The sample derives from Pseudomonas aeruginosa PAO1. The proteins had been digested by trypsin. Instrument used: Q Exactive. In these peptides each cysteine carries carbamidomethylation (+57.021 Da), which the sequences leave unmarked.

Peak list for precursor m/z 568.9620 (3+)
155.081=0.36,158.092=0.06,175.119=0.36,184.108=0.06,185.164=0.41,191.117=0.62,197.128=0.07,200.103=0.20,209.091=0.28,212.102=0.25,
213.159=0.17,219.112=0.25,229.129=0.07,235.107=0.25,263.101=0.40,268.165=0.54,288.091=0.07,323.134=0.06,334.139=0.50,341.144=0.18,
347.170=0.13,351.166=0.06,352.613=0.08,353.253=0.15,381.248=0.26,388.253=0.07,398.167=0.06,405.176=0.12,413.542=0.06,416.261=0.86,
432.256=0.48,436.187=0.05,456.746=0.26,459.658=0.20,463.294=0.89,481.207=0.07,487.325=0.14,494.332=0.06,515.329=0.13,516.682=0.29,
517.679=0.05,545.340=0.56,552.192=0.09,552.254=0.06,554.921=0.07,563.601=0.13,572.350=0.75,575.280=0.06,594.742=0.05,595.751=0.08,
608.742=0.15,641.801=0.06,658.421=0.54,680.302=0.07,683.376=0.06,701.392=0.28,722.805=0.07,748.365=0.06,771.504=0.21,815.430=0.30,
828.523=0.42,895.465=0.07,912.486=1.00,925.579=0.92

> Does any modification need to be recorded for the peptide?
No, none to report.

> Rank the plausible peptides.
AFDFAQLPNEGVGLAR (0.99)

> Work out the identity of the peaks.
y1 at 175.119 | y4 at 416.261 | y5 at 515.329 | y6 at 572.350 | y7 at 701.392 | y8 at 815.430 | y9 at 912.486 | y9^2 at 456.746 | b2 at 219.112 | b3 at 334.139 | b4 at 481.207 | b6 at 680.302 | y1-NH3 at 158.092 | y2-NH3 at 229.129 | y7-H2O at 683.376 | y9-NH3 at 895.465 | a2 at 191.117 | int. PNE-H2O at 323.134 | int. PNE at 341.144 | int. FAQ at 347.170 | int. PNEG at 398.167